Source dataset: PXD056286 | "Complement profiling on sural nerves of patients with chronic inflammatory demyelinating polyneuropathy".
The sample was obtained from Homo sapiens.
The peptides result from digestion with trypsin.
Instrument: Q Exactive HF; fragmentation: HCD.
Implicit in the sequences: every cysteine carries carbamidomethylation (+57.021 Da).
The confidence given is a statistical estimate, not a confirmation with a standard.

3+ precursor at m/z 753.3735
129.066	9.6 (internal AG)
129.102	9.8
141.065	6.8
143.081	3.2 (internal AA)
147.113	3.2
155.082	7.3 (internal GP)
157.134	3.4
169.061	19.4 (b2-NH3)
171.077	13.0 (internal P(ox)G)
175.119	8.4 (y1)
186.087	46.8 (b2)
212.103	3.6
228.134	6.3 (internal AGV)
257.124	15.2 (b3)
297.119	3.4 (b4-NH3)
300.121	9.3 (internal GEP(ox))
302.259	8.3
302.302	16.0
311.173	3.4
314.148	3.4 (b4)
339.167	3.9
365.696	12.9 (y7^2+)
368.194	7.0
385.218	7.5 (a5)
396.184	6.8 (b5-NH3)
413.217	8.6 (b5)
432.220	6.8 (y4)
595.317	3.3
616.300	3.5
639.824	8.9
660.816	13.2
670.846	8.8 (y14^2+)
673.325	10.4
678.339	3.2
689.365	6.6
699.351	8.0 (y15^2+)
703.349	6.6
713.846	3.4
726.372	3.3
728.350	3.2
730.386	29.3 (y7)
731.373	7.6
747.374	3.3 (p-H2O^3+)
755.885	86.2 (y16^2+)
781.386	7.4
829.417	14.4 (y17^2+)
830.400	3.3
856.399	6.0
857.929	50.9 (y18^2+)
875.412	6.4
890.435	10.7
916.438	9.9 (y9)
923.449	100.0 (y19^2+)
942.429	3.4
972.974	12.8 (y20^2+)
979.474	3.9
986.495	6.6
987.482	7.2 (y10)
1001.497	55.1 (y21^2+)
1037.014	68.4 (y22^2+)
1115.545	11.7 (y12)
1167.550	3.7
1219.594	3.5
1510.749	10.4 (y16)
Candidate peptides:
1. GQAGVMGFP(ox)GPKGAAGEP(ox)GKAGER: 0.75
2. something else: 0.25
Measured neutral mass: 2257.099 Da